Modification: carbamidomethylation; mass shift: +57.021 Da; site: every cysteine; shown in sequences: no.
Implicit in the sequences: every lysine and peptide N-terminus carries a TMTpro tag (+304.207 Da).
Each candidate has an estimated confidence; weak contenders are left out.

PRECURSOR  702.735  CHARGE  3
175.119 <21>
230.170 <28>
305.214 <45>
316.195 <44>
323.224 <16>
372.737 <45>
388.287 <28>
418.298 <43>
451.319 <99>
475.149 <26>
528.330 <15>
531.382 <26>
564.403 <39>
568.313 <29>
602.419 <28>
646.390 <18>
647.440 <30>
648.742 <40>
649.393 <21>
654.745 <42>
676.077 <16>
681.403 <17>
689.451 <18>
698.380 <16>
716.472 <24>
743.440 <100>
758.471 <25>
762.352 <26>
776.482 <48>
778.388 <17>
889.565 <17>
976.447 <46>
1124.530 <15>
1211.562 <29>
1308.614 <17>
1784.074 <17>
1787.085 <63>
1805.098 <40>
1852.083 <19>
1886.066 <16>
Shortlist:
  TRS(+79.97)LPITIEM(+15.99)LK	0.95
  T(+79.97)RSLPITIEM(+15.99)LK	0.05
Modified residues: phosphorylation on S3 and oxidation on M10
Intensity explained: 37%
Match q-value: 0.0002
Protein's organism: Mus musculus
Neutral mass: 2105.183 Da
Annotated peaks (best match):
451.32 → y_1
564.40 → y_2
698.38 → b_9²⁺
647.44 → y_3-CH4SO
776.48 → y_4-CH4SO
889.57 → y_5-CH4SO
316.20 → b_3-H3PO4²⁺
372.74 → b_4-H3PO4²⁺
528.33 → b_7-H3PO4²⁺
568.31 → b_7-H2O²⁺
649.39 → b_9-H3PO4²⁺
681.40 → precursor-CH4SO³⁺
305.21 → intact tag

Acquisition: The analysed material came from Mus musculus. The sample: material: chondrocytes; extract: phosphopeptide enriched (Fe-NTA); fraction: 08. Proteolytic enzyme: trypsin. Spectrometer: Orbitrap Fusion Lumos.